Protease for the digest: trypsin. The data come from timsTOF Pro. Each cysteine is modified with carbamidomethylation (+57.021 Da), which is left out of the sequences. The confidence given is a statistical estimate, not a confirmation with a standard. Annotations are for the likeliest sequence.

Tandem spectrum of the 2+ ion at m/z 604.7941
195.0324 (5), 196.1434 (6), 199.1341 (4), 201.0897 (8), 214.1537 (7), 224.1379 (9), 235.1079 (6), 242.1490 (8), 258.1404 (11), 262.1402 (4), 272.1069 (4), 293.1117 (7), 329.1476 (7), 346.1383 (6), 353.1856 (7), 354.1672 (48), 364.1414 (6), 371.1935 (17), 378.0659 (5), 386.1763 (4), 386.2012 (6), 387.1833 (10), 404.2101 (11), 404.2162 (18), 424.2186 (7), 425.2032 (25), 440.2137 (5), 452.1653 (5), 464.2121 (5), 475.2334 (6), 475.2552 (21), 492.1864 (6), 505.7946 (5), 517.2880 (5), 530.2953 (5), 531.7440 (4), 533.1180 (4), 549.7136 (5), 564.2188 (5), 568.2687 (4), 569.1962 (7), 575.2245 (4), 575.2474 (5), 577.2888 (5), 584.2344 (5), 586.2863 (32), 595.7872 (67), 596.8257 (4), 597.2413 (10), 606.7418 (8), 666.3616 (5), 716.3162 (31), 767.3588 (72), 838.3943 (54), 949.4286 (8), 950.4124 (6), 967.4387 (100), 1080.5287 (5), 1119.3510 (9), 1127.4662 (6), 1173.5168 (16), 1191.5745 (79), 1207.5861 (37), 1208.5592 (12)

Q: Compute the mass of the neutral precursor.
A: 1207.574 Da; that is (m/z − 1.00728) times 2.

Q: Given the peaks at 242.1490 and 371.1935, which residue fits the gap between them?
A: The residue mass of glutamate (E) is 129.0426, which matches the gap of 129.0445.

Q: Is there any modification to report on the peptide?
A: No, none to report.

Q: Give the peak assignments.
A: 404.2162 y3 +QEK, 475.2552 y4 +A, 767.3588 y6 +YE, 838.3943 y7 +A, 967.4387 y8 +E, 1080.5287 y9 +I, 242.1490 b2 +QI, 371.1935 b3 +E, 258.1404 y2-H2O, 386.2012 y3-H2O, 387.1833 y3-NH3, 586.2863 y5-H2O, 949.4286 y8-H2O, 950.4124 y8-NH3, 224.1379 b2-H2O, 353.1856 b3-H2O, 354.1672 b3-NH3, 424.2186 b4-H2O, 425.2032 b4-NH3, 716.3162 b6-H2O, 214.1537 a2, 595.7872 prec-H2O(2+), 235.1079 internal AY, 293.1117 internal YE, 329.1476 internal EAQ

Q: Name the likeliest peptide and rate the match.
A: QIEAYEAQEK
Certainty: firm

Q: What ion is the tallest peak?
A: m/z: 967.4387 | Ion: y8 | Description: the last 8 residues (EAYEAQEK), charge 1+

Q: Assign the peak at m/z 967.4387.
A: m/z 967.4387 is due to y8, that is, the last 8 residues (EAYEAQEK), charge 1+.

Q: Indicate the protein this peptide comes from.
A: Cation/multidrug efflux pump, AcrB family (acrB3, A0A0H3C7I8), residues 1029 to 1038.